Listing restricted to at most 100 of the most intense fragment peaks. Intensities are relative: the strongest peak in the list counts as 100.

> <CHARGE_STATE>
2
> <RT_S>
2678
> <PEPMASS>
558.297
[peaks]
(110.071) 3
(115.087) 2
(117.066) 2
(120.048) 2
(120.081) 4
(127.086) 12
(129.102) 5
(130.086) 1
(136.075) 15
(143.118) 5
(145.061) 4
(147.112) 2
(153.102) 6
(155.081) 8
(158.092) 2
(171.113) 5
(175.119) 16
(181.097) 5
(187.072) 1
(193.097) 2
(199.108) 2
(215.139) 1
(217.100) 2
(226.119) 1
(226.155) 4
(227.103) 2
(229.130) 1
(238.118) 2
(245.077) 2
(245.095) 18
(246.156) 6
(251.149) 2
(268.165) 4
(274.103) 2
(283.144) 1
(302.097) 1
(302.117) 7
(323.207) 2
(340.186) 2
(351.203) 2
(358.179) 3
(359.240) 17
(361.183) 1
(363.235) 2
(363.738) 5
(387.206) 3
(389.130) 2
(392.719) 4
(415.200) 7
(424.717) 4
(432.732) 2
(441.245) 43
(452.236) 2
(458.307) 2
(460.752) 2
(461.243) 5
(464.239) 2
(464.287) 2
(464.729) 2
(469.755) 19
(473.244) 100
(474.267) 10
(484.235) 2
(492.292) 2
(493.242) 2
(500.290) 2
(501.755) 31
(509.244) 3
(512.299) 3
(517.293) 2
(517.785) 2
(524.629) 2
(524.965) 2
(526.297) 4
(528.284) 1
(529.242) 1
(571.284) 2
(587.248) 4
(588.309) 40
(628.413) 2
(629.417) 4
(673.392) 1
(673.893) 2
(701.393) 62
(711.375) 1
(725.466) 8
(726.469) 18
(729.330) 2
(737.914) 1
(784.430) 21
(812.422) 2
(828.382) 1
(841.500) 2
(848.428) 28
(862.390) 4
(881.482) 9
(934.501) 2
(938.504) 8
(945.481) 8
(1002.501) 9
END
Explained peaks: y1 +R (175.12); y2 +A (246.16); y3 +L (359.24); y4 +D (474.27); y5 +N (588.31); y6 +L (701.39); y6²⁺ (351.20); y7 +M(ox) (848.43); y7²⁺ (424.72); y8 +P (945.48); y8²⁺ (473.24); y9 +G (1002.50); y9²⁺ (501.76); b2 +LG (171.11); b3 +P (268.17); b4 +M(ox) (415.20); b5 +L (528.28); y1-NH3 (158.09); y2-NH3 (229.13); y5-NH3 (571.28); y7-CH4SO (784.43); y7-CH4SO²⁺ (392.72); y8-CH4SO (881.48); y8-CH4SO²⁺ (441.25); y8-H2O²⁺ (464.24); y8-NH3²⁺ (464.73); y9-CH4SO (938.50); y9-CH4SO²⁺ (469.76); y9-NH3²⁺ (493.24); b2-H2O (153.10); b5-CH4SO (464.29); a2 (143.12); a4 (387.21); a5 (500.29); p-CH4SO²⁺ (526.30); internal-GP-CO (127.09); internal-GP (155.08); internal-PM(ox)-CO (217.10); internal-PM(ox) (245.10); internal-GPM(ox) (302.12); internal-PM(ox)L (358.18); internal-PM(ox)LND (587.25)
First choice: LGPM(ox)LNDLAR (99%)
Mods: oxidation on M4; Formula: C47H82N14O15S; Calculated mass: 1114.5805 Da; Matched intensity: 76%; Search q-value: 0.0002; Order not fixed by the main ion series: none
Likely interfering peptide: SGEDPGLALVR, charge 2, m/z 557.30; its peaks: b2 (145.06); b3 (274.10); b4 (389.13); y4 (458.31); y6 (628.41); y7 (725.47)

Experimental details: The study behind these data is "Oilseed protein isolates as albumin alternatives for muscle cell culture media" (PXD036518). Sample conditions: organism: Brassica napus; material: rapeseed protein isolate; extract: alkaline extraction, acid precipitation, soluble at pH 7.2, ultrafiltration 3 kDa. Digestion of the proteins employed trypsin. Fragment spectra were generated by HCD and measured on Orbitrap Exploris 480.